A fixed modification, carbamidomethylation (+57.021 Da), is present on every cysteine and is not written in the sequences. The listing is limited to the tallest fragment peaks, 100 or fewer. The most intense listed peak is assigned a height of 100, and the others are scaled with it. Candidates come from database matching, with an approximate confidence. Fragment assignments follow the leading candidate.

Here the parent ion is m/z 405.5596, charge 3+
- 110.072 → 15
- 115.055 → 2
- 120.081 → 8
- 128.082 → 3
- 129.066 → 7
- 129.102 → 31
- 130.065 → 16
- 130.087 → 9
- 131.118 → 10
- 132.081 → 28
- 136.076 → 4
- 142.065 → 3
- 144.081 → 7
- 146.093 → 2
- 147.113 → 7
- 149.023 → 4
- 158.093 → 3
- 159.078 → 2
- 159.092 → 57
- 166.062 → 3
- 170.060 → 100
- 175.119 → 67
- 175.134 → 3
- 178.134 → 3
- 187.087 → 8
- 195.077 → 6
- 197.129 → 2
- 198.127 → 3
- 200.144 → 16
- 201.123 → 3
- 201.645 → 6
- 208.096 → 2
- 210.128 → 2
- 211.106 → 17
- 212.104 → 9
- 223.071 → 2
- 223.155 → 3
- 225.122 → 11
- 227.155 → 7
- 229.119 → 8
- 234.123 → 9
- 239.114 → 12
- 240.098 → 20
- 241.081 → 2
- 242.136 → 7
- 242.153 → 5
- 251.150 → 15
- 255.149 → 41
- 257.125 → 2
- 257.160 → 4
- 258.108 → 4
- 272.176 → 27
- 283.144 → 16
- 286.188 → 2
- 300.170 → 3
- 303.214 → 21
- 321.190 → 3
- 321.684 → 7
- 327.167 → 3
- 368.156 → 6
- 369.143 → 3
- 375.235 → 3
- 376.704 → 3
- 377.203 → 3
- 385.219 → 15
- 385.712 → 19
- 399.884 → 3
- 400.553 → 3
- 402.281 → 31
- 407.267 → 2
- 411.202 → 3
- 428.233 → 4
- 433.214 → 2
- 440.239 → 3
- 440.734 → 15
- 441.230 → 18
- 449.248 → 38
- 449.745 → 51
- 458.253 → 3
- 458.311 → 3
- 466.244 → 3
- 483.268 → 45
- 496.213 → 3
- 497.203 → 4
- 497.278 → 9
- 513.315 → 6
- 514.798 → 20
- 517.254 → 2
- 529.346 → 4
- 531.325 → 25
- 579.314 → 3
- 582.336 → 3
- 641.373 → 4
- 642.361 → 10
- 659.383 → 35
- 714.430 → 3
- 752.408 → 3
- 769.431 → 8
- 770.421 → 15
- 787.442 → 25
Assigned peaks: y1+ = 175.119 | imm(W) = 159.092 | y7-NH3++ = 449.745 | y7-H2O++ = 449.248 | y5+ = 659.383 | y3+ = 402.281 | a2+ = 272.176 | y6+ = 787.442 | y4+ = 531.325 | y2+ = 303.214 | y8++ = 514.798 | internal-QE-H2O = 240.098 | y6-NH3++ = 385.712 | internal-EV-H2O = 211.106 | y6-NH3+ = 770.421 | y6-H2O++ = 385.219 | y5-NH3+ = 642.361 | y6-H2O+ = 769.431 | internal-EV = 229.119 | y5-NH3++ = 321.684 | y4-H2O+ = 513.315 | y3++ = 201.645 | y4-H2O++ = 257.160 | y5-H2O+ = 641.373 | internal-QE = 258.108 | b3+ = 428.233 | parent-NH3+++ = 399.884 | y7++ = 458.253 | y5-H2O++ = 321.190 | b2+ = 300.170 | internal-EV-CO = 201.123 | b3-NH3+ = 411.202 | y1-NH3+ = 158.093 | y2-NH3+ = 286.188 | internal-QQ = 257.125
Candidates:
#1 WLQQQEVKR [0.99]
Chemical formula: C54H87N17O15
Calculated monoisotopic mass: 1213.6568 Da
Mass error: +0.2 ppm
Cleavages seen: 8 of 8
Taxon: Homo sapiens
Precursor neutral mass: 1213.657 Da
Residues the ladder does not order: none

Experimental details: The analysed material came from Homo sapiens. The protease used was trypsin. The fragmentation method was HCD.